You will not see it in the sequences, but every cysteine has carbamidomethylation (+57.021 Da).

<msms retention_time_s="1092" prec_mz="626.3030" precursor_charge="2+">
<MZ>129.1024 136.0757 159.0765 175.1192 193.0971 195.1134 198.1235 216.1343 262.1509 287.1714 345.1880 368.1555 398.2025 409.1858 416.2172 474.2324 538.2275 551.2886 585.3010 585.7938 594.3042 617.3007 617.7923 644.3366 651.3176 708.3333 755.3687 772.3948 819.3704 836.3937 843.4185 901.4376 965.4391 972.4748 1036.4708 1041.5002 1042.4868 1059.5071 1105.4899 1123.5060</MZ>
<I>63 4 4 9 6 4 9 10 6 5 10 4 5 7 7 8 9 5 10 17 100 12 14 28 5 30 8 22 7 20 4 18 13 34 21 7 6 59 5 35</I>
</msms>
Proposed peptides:
- KSAEQGLEM(+15.99)SR, firm, 99%
Molecular formula: C49H86N16O20S
Calculated monoisotopic mass: 1250.5925 Da
Precursor error: -0.8 ppm
Backbone bonds with an ion: 10 of 10
Protein: Lactase-like protein (LCTL, Q6UWM7)
Residues: 310-320
Taxon: Homo sapiens
Order taken from the database: none
Matched peaks:
mz,ion
175.1192,y1
262.1509,y2
409.1858,y3
538.2275,y4
651.3176,y5
708.3333,y6
836.3937,y7
965.4391,y8
1036.4708,y9
1123.5060,y10
216.1343,b2
287.1714,b3
416.2172,b4
843.4185,b8
345.1880,y3-CH4SO
474.2324,y4-CH4SO
644.3366,y6-CH4SO
772.3948,y7-CH4SO
819.3704,y7-NH3
901.4376,y8-CH4SO
972.4748,y9-CH4SO
1059.5071,y10-CH4SO
1105.4899,y10-H2O
198.1235,b2-H2O
398.2025,b4-H2O
594.3042,precursor-CH4SO++
617.3007,precursor-H2O++
617.7923,precursor-NH3++

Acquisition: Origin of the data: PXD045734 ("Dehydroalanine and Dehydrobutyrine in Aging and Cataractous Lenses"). The sample derives from Homo sapiens. Sample conditions: material: lens fiber cells; extract: urea-insoluble fraction. Enzyme: trypsin. Mass spectrometer Q Exactive, fragmentation HCD.